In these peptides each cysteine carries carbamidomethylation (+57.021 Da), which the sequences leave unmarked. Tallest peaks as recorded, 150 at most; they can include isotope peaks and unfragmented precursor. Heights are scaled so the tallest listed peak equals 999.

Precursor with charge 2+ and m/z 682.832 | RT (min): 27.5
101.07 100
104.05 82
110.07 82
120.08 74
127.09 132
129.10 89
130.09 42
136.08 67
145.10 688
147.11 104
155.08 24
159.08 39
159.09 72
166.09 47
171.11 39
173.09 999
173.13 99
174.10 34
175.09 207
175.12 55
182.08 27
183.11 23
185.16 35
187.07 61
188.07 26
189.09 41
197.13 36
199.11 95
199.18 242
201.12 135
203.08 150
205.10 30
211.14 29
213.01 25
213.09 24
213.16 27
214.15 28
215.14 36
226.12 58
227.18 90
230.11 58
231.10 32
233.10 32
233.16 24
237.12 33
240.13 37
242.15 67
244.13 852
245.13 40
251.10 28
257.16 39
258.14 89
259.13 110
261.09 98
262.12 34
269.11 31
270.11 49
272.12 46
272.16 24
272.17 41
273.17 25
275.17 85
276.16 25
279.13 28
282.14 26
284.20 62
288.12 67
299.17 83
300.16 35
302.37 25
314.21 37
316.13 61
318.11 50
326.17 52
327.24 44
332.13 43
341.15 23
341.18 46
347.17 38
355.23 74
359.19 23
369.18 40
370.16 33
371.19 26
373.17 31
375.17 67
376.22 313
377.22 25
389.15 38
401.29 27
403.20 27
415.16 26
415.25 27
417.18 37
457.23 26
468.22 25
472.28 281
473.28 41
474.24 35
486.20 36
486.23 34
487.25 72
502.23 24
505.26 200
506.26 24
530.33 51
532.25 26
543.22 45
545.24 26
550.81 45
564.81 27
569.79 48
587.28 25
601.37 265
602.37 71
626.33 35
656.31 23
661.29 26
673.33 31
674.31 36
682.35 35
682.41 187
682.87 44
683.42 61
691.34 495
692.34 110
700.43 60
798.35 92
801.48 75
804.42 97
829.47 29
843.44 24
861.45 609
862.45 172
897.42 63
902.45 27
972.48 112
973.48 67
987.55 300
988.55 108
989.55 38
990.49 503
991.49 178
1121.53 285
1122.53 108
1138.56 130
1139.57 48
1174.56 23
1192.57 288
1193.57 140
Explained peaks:
ion	m/z
y1 +K	147.11
y2 +Q	275.17
y3 +T	376.22
y4 +E	505.26
y5 +W	691.34
y6 +I	804.42
y7 +G	861.45
y8 +E	990.49
y9 +M	1121.53
y10 +A	1192.57
b2 +TA	173.09
b3 +A	244.13
b4 +M	375.17
b7 +EGI	674.31
y1-H2O	129.10
y1-NH3	130.09
y2-H2O	257.16
y2-NH3	258.14
y3-NH3	359.19
y4-H2O	487.25
y5-H2O	673.33
y7-H2O	843.44
y8-H2O	972.48
y10-H2O	1174.56
b2-H2O	155.08
b3-H2O	226.12
b5-H2O	486.20
b6-H2O	543.22
b7-H2O	656.31
a2	145.10
a4	347.17
int. EG-CO	159.08
int. GI	171.11
int. AM-CO	175.09
int. EG	187.07
int. AM	203.08
int. ET-H2O	213.09
int. TQ	230.11
int. ET	231.10
int. ME-CO	233.10
int. ME	261.09
int. EGI-H2O	282.14
int. EGI	300.16
int. WE	316.13
int. MEG	318.11
int. AME	332.13
int. AMEG	389.15
int. WET	417.18
int. EGIW	486.23
int. WETQ	545.24
imm Q	101.07
imm M	104.05
imm W	159.09
b2 isotope	174.10
b3 isotope	245.13
y3 isotope	377.22
y4 isotope	506.26
y5 isotope	692.34
y7 isotope	862.45
y8-H2O isotope	973.48
y8 isotope	991.49
y9 isotope	1122.53
y10 isotope	1193.57
Proposed peptide: TAAMEGIWETQK, 0.99
PTMs: none; Formula: C59H93N15O20S; Theoretical neutral mass: 1363.6442 Da; Matched intensity: 63%; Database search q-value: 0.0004; Measured neutral mass: 1363.649 Da; Order not shown by the fragments: T1-A2

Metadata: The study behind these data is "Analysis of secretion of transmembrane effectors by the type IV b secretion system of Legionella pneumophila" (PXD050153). Organism: Legionella pneumophila. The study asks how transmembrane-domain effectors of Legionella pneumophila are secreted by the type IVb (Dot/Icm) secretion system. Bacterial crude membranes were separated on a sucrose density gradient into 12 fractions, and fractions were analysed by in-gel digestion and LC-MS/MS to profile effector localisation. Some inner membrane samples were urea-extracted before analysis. The peptides come from proteins digested with trypsin. These are HCD spectra acquired on Q Exactive.